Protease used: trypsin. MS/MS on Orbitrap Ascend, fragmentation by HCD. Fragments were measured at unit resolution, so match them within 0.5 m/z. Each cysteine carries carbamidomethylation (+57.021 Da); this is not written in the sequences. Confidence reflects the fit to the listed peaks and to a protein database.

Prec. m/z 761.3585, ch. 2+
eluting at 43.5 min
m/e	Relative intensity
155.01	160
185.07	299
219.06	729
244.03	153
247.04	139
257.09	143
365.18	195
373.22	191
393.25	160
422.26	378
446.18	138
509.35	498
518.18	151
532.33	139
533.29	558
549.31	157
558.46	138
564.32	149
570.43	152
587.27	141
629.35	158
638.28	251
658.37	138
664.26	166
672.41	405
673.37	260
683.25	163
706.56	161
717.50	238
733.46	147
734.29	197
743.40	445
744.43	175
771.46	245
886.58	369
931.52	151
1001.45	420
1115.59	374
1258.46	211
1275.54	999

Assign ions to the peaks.
- y(1) +K(+8), 155.01
- y(3) +PL, 365.18
- y(4) +G, 422.26
- y(5) +S, 509.35
- y(6) +Y, 672.41
- y(7) +V, 771.46
- y(8) +D, 886.58
- y(9) +D, 1001.45
- y(10) +N, 1115.59
- y(10)++, 558.46
- y(11) +C, 1275.54
- y(11)++, 638.28
- b(2) +FV, 247.04
- y(10)-H2O++, 549.31
- y(11)-NH3, 1258.46
- y(11)-H2O++, 629.35
- b(6)-NH3, 734.29
- a(2), 219.06

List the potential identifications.
  FVCNDDVYSGPLK(+8) [0.99]

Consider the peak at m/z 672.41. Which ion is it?
The annotation at m/z 672.41 is y(6), which stands for the last 6 residues (YSGPLK), charge 1+.

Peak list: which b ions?
b2.

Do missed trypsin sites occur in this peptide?
The peptide contains none.